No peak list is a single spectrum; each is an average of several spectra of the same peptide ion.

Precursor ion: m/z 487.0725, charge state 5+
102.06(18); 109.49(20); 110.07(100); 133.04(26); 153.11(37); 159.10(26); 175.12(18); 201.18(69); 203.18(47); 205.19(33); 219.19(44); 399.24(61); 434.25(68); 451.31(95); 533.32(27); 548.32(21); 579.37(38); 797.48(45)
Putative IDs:
* (itraq8)-EILHIQGGQC(cam)GNQIGAK(itraq8), 0.90
Monoisotopic mass: 2430.3263 Da
Residues the ladder does not order: I2-H4, I5-G7, G8-I14, G15-A16
Ions assigned:
| m/z | ion |
|---|---|
| 102.06 | imm. E |
| 110.07 | imm. H |
| 133.04 | imm. C(cam) |
| 399.24 | b(4)^2 |
| 434.25 | b(1) |
| 451.31 | y(1) |
| 548.32 | b(7)^2 |
| 579.37 | y(3) |
| 797.48 | b(4) |

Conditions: Sample organism: Arabidopsis thaliana. Which fragmentation method? HCD.